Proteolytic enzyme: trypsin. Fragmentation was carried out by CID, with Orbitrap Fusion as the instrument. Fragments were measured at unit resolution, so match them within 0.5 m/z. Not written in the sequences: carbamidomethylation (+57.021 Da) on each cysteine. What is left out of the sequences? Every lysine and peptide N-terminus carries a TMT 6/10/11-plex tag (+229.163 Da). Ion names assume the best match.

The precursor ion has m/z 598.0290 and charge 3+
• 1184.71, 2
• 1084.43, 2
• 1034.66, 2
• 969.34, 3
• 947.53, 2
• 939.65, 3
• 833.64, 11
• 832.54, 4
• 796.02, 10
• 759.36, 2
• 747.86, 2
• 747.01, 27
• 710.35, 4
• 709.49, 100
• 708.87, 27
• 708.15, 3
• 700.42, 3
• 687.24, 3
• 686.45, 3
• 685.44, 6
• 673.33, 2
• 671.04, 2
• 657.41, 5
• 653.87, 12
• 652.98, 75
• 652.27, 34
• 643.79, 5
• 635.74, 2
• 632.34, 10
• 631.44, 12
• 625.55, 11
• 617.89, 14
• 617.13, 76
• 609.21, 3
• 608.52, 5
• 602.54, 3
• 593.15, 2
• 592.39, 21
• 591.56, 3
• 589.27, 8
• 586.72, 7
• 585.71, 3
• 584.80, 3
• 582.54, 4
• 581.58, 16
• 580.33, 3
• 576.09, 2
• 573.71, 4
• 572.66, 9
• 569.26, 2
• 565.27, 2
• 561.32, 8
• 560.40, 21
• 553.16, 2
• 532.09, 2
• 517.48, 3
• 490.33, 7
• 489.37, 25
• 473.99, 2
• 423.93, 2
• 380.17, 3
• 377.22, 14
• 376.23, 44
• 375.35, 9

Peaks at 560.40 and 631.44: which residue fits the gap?
Subtraction gives 71.04, which matches the residue mass of alanine (A) (71.04).

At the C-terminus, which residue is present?
The residue is lysine (K).

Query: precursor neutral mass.
Neutral mass = 3 × (m/z − 1.00728) = 1791.065 Da.

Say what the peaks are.
376.23 is y1, 489.37 is y2, 560.40 is y3, 631.44 is y4, 423.93 is y6++, 685.44 is b4, 832.54 is b5, 517.48 is b7++, 581.58 is b8++, 617.13 is b9++, 652.27 is b10++, 708.87 is b11++, 592.39 is prec-H2O+++, 377.22 is y1 isotope, 490.33 is y2 isotope, 561.32 is y3 isotope, 686.45 is b4 isotope

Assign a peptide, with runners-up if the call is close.
QLTIFNSQAAIK (almost certain)